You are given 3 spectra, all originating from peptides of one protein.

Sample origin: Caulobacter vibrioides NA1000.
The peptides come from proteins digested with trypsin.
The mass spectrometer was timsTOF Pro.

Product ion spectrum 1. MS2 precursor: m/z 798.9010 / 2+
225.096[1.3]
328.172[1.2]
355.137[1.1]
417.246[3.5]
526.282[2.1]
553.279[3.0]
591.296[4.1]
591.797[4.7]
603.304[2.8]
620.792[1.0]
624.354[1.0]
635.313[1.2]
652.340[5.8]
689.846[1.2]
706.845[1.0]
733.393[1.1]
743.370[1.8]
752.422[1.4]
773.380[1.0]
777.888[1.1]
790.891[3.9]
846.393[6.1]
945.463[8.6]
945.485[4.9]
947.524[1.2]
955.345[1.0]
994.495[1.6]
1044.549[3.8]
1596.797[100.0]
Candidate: IAGSSHVVNEADLER - 0.99
Peak assignments: 417.246 -> y3, 553.279 -> b6, 591.296 -> y10^2, 591.797 -> y10^2 iso1, 603.304 -> y5, 652.340 -> b7, 706.845 -> y13^2, 733.393 -> b8-H2O, 846.393 -> y7, 945.463 -> y8, 994.495 -> b10, 1044.549 -> y9, 1596.797 -> prec

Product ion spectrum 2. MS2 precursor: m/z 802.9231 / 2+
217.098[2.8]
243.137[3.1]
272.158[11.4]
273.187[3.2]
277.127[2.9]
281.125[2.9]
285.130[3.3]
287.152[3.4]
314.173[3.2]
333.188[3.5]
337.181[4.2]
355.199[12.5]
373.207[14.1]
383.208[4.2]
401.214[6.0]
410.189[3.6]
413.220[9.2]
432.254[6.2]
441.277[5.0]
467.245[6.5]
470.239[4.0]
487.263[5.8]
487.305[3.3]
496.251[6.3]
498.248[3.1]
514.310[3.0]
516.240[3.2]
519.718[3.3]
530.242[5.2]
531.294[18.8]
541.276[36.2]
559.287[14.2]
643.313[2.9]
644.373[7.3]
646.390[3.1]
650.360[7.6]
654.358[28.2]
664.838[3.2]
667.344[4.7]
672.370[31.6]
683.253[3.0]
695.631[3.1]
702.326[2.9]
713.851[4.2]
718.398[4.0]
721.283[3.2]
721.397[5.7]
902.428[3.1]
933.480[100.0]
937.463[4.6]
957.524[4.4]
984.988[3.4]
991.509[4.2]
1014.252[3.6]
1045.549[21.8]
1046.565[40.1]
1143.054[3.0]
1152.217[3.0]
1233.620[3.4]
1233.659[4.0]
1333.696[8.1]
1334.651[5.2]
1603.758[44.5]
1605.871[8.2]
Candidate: SALTWLPDAAFVGTR - 0.99
Peak assignments: 272.158 -> b3, 333.188 -> y3, 355.199 -> b4-H2O, 373.207 -> b4, 432.254 -> y4, 467.245 -> y9^2, 531.294 -> a5, 541.276 -> b5-H2O, 559.287 -> b5, 644.373 -> a6, 650.360 -> y6, 654.358 -> b6-H2O, 667.344 -> y12^2, 672.370 -> b6, 721.397 -> y7, 933.480 -> y9, 937.463 -> b9-H2O, 1046.565 -> y10, 1333.696 -> y12

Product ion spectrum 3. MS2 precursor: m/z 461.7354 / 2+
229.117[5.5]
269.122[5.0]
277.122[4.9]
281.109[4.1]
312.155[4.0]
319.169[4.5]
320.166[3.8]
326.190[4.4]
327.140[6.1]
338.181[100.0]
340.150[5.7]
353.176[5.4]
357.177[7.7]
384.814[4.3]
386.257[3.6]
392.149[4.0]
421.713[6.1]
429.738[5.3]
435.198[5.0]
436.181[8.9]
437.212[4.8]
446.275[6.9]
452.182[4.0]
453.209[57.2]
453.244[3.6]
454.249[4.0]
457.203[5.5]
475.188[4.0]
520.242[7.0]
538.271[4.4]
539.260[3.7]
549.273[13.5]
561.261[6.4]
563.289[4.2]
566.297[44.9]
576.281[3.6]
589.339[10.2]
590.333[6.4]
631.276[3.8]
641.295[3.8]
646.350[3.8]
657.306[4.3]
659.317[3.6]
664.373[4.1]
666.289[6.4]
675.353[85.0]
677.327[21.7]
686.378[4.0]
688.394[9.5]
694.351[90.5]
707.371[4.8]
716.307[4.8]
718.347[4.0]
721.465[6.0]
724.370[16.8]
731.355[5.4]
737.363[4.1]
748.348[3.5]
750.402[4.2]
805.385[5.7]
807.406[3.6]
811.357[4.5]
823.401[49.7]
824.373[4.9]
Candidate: VEQIDYR - 0.99
Peak assignments: 229.117 -> b2, 338.181 -> y2, 340.150 -> b3-NH3, 357.177 -> b3, 435.198 -> y3-H2O, 436.181 -> y3-NH3, 453.209 -> y3, 520.242 -> internal QIDY, 549.273 -> y4-NH3, 566.297 -> y4, 677.327 -> y5-NH3, 694.351 -> y5, 748.348 -> b6, 805.385 -> y6-H2O, 823.401 -> y6

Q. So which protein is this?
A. TonB-dependent receptor (CCNA_00138, A0A0H3C625).

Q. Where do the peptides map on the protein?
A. IAGSSHVVNEADLER (61-75), VEQIDYR (444-450), SALTWLPDAAFVGTR (591-605).

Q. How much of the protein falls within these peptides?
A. 37 of the 730 residues, or 5%.